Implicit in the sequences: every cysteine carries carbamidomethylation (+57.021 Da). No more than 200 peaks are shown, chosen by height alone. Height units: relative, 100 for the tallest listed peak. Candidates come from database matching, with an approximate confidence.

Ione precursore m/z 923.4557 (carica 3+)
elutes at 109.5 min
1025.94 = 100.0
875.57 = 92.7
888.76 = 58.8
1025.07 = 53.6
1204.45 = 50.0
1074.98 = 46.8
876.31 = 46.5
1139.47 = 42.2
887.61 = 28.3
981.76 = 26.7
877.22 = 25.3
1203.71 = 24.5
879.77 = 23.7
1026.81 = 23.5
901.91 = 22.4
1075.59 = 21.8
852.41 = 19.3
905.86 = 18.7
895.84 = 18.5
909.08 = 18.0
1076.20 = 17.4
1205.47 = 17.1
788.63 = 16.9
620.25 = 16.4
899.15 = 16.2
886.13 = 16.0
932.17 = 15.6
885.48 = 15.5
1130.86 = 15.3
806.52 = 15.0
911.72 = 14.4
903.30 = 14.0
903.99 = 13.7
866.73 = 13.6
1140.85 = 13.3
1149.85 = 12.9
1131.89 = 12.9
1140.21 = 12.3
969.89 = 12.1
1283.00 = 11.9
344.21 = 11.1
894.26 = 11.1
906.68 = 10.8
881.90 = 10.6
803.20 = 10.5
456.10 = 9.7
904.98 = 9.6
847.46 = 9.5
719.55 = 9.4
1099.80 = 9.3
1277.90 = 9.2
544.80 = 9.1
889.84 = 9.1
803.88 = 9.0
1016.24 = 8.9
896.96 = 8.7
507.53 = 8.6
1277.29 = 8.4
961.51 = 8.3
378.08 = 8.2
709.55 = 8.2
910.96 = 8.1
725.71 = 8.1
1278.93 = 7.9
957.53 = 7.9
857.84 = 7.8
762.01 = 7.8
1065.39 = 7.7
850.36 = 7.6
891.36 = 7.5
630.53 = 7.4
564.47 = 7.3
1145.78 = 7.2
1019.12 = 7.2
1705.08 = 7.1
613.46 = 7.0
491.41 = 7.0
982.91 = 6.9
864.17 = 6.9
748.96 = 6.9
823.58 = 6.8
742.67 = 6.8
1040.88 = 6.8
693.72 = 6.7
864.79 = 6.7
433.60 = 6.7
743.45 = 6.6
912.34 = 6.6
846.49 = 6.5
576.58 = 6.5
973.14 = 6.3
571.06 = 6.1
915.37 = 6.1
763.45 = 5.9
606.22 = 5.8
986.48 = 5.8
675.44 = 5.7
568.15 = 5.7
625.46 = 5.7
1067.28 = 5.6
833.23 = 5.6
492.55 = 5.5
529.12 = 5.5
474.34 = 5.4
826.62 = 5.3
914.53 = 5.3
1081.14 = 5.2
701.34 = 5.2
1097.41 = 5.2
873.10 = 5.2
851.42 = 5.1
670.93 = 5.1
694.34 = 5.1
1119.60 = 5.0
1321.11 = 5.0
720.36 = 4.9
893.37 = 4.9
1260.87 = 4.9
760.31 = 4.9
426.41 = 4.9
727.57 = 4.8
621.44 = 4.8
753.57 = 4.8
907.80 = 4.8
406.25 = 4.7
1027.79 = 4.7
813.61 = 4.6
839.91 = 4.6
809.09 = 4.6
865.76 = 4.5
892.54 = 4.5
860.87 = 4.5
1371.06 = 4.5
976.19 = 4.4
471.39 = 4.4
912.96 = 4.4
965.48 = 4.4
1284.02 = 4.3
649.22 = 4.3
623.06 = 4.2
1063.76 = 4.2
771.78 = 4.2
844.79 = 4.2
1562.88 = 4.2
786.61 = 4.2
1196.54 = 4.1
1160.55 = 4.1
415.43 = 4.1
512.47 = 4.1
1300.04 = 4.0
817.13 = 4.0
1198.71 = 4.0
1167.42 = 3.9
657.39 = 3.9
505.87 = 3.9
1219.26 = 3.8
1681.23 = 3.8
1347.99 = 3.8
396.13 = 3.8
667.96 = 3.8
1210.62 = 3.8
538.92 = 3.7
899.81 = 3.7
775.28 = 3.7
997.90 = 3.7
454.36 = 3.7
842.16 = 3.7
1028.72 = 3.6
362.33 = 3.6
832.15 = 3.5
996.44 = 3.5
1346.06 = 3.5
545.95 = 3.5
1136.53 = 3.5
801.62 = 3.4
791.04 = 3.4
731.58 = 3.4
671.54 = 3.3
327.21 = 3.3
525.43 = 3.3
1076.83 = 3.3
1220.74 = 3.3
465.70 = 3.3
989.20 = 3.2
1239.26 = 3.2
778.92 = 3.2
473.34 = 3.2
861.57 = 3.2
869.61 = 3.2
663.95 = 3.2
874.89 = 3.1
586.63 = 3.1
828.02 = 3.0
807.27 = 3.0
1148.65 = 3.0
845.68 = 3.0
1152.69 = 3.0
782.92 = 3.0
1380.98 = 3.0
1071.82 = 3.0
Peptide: (carb)-ATFEEVSVLGFEEFDKAVKEHEGK
Est. probability: 65%
Precursor neutral mass: 2767.345 Da
Peak annotations:
| m/z | ion |
|---|---|
| 1025.94 | y9+ |
| 875.57 | y15++ |
| 932.17 | y16++ |
| 981.76 | y17++ |
| 1025.07 | y18++ |
| 1074.98 | y19++ |
| 1139.47 | y20++ |
| 1203.71 | y21++ |
| 1277.29 | y22++ |
| 1283.00 | b22++ |
| 1016.24 | y18-H2O++ |
| 1026.81 | y9+ 13C |

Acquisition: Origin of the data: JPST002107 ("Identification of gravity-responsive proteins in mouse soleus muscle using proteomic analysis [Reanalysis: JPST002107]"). The sample under study is from Mus musculus. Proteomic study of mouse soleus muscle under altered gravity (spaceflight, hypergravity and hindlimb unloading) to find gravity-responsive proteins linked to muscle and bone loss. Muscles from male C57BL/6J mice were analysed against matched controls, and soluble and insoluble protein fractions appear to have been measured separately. Enzyme used for proteolysis: trypsin. Instrument: LTQ Orbitrap Elite, CID. Fragments were measured at unit resolution, so match them within 0.5 m/z.